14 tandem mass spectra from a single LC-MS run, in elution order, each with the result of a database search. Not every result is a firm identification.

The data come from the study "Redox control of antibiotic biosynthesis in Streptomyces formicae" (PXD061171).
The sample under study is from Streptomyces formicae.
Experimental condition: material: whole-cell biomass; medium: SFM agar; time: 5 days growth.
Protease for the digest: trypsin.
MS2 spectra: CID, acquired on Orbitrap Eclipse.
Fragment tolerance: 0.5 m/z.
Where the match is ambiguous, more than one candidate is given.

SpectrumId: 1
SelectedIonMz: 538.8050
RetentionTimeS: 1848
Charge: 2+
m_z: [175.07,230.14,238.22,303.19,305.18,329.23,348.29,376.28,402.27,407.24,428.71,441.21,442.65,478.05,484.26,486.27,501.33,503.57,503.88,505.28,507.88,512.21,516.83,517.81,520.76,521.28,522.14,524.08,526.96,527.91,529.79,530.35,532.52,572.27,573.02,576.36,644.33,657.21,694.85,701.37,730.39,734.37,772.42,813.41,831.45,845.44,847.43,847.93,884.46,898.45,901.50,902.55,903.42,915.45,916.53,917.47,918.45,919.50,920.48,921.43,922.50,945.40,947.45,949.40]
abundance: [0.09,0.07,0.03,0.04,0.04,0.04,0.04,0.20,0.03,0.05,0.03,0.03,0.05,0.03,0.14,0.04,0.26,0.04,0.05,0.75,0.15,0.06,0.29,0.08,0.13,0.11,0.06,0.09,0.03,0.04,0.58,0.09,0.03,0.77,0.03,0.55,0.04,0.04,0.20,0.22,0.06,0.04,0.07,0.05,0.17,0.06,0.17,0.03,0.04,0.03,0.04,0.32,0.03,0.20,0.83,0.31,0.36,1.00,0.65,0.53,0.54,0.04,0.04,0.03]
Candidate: (+304.21)-AEAPGTAR
Assignment confidence: 0.95
Monoisotopic mass: 1075.5947 Da
Precursor mass error: +0.7 ppm
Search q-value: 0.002
Order not fixed by the main ion series: P4-G5
Fragment assignments: 175.07 (y1); 501.33 (y5); 572.27 (y6); 701.37 (y7); 376.28 (b1); 505.28 (b2); 576.36 (b3); 730.39 (b5); 831.45 (b6); 902.55 (b7); 329.23 (y3-H2O); 484.26 (y5-NH3); 813.41 (b6-H2O); 884.46 (b7-H2O); 348.29 (a1); 529.79 (precursor-H2O^2); 903.42 (b7 isotope)

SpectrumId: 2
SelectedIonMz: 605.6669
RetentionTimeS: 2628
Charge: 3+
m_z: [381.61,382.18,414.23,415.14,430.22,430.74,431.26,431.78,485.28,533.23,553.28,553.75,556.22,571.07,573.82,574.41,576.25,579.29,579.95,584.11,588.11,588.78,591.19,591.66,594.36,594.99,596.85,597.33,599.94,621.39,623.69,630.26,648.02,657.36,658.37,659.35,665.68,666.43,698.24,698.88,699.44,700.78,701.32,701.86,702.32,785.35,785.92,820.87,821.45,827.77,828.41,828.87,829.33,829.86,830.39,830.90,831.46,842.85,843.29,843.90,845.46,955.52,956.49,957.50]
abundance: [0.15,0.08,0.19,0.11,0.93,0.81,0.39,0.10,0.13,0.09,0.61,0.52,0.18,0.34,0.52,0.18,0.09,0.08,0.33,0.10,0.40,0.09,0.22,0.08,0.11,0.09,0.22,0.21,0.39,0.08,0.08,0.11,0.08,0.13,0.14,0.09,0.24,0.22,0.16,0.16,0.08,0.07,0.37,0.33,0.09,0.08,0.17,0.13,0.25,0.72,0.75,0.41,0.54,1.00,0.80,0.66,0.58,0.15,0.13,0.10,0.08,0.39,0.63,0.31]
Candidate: unidentified

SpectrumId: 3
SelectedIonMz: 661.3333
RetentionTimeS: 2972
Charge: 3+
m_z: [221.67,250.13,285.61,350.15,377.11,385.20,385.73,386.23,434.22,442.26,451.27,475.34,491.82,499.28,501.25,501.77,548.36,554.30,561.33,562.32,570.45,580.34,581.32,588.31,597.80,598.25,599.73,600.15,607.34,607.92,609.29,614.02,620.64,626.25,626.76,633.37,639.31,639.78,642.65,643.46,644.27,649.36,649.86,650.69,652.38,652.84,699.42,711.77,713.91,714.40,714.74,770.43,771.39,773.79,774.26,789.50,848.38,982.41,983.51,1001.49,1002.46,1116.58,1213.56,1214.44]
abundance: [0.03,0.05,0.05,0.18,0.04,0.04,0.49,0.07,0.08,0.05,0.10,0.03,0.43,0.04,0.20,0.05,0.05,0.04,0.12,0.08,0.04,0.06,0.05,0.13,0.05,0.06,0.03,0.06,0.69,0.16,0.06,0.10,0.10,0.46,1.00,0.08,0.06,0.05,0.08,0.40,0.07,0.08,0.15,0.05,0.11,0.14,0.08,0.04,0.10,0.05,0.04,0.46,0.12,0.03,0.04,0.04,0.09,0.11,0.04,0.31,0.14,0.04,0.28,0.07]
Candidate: no peptide assigned

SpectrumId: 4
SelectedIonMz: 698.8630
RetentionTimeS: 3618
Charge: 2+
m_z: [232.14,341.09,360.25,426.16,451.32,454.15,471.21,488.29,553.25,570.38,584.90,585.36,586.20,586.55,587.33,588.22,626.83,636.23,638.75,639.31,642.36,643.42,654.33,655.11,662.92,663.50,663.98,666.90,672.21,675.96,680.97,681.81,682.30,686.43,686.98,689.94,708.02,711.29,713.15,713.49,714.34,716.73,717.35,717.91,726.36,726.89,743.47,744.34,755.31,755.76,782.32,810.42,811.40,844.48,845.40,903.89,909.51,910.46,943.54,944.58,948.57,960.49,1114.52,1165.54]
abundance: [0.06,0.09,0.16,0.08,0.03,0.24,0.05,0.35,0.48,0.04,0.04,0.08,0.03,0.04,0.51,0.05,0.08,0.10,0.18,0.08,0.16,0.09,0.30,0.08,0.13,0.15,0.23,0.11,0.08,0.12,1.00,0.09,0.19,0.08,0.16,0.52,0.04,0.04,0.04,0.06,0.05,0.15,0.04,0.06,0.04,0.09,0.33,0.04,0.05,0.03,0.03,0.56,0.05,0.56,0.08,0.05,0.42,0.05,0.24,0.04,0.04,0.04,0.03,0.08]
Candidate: unidentified

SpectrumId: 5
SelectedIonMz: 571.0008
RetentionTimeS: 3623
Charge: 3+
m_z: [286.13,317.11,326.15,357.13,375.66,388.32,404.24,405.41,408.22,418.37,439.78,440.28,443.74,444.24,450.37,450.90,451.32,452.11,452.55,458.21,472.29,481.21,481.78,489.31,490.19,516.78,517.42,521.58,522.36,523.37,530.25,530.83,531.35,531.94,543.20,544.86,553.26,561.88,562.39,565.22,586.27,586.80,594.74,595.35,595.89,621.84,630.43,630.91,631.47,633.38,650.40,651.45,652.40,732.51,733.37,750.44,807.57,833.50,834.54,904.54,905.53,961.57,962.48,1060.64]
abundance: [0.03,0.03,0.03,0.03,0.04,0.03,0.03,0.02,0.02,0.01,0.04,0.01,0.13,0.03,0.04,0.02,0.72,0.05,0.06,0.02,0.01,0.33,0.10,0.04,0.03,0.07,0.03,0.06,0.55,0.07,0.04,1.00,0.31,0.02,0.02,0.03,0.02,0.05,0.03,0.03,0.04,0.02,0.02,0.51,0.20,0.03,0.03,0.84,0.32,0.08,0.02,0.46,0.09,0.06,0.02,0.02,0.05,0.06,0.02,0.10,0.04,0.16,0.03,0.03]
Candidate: (+304.21)-SMIDPIVAEK(+304.21)
Assignment confidence: 0.30
Fragment assignments: 451.32 (y1); 651.45 (y3); 595.35 (y8^2); 961.57 (b6); 1060.64 (b7); 530.83 (b7^2); 630.91 (b9^2); 562.39 (y2-H2O); 633.38 (y3-H2O); 732.51 (y4-H2O); 481.21 (b6^2 or y6^2); 652.40 (y3 isotope); 733.37 (y4-H2O isotope); 962.48 (b6 isotope)

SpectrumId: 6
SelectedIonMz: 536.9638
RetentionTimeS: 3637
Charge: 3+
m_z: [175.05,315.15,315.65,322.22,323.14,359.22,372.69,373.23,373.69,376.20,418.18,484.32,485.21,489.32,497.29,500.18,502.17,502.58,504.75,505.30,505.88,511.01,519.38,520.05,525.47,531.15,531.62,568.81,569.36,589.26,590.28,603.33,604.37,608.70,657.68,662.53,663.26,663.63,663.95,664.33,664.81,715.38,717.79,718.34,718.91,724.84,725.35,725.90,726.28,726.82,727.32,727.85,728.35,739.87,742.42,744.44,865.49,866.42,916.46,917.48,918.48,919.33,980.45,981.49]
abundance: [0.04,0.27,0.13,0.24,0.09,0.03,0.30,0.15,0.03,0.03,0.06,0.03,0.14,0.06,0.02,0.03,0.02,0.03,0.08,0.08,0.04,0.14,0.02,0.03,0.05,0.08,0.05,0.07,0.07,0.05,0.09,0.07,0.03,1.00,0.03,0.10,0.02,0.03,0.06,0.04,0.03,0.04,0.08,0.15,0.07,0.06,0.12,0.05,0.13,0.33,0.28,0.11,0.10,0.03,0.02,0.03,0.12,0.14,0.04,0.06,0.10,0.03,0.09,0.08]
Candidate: (+304.21)-LANFDDANLRR
Assignment confidence: 0.75
Fragment assignments: 175.05 (y1); 315.15 (y5^2); 744.44 (y6); 372.69 (y6^2); 418.18 (b1); 489.32 (b2); 603.33 (b3); 865.49 (b5); 980.45 (b6); 718.34 (b10^2); 604.37 (b3 isotope)

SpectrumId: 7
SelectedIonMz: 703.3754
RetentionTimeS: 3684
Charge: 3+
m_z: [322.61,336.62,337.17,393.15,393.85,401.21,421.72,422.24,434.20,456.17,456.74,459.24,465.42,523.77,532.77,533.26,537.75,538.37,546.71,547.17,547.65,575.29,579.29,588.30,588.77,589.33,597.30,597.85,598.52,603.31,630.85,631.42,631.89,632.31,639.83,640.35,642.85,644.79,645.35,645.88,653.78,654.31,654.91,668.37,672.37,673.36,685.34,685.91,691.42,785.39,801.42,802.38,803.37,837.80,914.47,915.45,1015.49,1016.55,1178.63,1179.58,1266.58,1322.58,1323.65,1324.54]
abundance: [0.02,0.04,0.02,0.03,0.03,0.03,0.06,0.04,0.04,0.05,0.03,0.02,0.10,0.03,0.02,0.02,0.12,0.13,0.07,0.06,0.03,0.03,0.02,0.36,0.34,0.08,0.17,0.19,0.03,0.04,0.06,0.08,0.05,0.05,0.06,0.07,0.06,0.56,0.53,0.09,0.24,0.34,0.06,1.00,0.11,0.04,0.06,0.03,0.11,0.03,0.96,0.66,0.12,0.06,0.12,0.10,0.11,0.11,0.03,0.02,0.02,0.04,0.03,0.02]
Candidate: no peptide assigned

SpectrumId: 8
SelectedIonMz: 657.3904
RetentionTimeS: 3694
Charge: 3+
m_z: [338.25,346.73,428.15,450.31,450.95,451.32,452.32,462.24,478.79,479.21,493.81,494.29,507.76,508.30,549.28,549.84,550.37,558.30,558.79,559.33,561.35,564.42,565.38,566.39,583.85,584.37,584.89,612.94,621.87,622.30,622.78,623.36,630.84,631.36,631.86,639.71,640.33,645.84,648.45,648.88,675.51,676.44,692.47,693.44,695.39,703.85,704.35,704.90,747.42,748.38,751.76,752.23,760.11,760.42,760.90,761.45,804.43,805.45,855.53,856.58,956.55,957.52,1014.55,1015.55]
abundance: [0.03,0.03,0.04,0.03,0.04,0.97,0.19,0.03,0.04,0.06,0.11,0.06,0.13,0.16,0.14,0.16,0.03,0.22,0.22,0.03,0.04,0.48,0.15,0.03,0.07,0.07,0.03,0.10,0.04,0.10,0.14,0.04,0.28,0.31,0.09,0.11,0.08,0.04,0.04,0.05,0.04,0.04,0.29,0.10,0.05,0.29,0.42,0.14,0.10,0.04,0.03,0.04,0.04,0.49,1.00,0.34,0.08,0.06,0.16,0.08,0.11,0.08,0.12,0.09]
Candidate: none found

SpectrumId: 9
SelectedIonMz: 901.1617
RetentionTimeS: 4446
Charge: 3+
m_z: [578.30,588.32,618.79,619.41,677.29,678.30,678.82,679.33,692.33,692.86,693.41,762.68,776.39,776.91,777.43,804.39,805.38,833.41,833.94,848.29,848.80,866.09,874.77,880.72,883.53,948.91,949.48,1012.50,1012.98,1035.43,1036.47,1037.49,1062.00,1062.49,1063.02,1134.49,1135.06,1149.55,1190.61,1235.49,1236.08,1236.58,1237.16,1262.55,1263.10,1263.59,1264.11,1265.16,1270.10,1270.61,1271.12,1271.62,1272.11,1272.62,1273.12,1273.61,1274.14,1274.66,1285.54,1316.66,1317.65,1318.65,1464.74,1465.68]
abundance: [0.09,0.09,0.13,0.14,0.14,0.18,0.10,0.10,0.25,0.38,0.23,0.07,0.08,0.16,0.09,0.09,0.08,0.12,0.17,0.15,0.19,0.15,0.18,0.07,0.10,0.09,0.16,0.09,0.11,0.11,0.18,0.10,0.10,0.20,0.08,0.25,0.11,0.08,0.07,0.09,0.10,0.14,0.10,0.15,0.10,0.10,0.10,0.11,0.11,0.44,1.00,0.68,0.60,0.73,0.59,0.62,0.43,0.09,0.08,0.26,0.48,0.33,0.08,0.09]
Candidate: unassigned

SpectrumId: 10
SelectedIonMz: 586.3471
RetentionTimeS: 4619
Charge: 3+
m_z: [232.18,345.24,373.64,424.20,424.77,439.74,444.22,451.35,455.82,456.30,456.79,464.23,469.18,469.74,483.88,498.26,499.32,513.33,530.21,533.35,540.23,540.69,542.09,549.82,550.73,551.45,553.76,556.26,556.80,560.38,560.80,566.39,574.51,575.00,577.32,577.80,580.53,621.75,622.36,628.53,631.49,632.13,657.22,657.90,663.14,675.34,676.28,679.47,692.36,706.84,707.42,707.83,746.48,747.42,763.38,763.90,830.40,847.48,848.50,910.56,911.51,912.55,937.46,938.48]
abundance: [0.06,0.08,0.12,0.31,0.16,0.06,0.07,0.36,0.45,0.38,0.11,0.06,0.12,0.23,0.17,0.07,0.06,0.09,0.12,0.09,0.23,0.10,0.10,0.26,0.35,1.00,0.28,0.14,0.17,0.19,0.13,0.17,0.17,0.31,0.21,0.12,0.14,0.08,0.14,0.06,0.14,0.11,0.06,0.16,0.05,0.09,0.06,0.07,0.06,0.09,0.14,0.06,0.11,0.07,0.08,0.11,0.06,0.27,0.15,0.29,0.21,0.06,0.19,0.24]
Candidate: (+304.21)-AALDATPGQLAVLGR
Assignment confidence: 0.98
Monoisotopic mass: 1756.0168 Da
Precursor mass error: +1.5 ppm
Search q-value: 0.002
Order not fixed by the main ion series: A1-L3, P7-Q9, L10-A11, G14-R15
Fragment assignments: 232.18 (y2); 345.24 (y3); 444.22 (y4); 628.53 (y6); 910.56 (y9); 455.82 (y9^2); 542.09 (y11^2); 560.38 (b3); 675.34 (b4); 746.48 (b5); 847.48 (b6); 706.84 (b12^2); 763.38 (b13^2); 498.26 (y5-NH3); 580.53 (precursor-H2O^3); 747.42 (b5 isotope); 848.50 (b6 isotope); 911.51 (y9 isotope)

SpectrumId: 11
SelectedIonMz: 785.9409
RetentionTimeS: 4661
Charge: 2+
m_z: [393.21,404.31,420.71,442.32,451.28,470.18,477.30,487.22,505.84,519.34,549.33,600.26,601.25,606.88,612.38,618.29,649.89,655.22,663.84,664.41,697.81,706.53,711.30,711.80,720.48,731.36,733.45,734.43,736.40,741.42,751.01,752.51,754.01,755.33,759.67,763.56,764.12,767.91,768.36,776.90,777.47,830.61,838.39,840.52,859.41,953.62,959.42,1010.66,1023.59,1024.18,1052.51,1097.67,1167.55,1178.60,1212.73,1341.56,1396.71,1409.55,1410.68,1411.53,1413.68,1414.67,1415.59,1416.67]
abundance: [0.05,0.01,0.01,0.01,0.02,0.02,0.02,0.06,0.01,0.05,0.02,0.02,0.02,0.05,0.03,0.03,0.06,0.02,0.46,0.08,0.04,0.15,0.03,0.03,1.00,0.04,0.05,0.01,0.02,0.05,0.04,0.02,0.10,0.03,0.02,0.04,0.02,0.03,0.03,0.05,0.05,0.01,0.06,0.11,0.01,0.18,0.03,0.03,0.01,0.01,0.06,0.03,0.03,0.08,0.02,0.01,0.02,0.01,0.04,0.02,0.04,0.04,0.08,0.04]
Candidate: none found

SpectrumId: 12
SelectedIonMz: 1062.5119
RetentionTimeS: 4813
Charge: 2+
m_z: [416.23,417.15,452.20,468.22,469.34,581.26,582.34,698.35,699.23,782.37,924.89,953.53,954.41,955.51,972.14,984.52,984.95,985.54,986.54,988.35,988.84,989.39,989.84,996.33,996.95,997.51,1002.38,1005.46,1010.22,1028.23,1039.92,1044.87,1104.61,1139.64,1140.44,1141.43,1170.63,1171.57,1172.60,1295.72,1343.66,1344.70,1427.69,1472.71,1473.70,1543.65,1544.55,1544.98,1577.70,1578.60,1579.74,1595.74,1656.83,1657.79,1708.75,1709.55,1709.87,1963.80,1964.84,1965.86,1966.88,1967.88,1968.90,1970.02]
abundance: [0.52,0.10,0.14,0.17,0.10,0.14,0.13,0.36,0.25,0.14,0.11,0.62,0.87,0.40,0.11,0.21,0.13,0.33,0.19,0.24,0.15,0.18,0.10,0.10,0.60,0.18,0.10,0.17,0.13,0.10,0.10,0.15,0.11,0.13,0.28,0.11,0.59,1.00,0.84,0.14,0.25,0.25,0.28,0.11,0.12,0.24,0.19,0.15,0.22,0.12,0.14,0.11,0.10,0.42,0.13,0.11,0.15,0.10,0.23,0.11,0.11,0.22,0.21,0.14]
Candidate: unassigned

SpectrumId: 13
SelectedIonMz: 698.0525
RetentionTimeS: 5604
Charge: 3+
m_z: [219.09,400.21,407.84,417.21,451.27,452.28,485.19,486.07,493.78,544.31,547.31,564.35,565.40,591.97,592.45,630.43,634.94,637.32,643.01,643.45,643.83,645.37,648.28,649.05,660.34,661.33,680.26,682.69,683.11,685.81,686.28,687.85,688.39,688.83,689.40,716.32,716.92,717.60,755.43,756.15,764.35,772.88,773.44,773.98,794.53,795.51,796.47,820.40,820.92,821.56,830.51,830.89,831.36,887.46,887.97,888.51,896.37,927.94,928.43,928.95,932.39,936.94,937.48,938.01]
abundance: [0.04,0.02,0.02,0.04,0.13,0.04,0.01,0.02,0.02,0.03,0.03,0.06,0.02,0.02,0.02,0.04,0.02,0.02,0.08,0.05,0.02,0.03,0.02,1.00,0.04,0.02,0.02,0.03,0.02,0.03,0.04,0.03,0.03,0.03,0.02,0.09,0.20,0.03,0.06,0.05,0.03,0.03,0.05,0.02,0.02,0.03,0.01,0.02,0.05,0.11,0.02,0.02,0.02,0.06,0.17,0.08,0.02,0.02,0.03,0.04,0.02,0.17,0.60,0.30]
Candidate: none found

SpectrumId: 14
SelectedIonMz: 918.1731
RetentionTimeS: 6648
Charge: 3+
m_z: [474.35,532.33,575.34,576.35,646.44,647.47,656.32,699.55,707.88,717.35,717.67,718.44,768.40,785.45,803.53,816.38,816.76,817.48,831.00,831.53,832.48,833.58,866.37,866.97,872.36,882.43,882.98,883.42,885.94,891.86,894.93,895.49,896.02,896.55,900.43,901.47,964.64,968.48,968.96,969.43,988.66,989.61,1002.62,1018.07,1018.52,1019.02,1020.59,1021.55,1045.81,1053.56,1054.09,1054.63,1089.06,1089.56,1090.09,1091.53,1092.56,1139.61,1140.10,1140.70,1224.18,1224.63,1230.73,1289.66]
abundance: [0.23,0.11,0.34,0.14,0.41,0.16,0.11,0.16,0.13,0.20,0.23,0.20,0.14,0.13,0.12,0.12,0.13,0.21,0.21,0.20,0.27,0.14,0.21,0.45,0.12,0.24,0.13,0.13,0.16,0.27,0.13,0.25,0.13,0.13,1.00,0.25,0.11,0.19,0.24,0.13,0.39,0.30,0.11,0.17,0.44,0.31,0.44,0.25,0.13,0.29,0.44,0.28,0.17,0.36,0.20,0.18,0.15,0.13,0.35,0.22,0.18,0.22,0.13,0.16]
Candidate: no confident match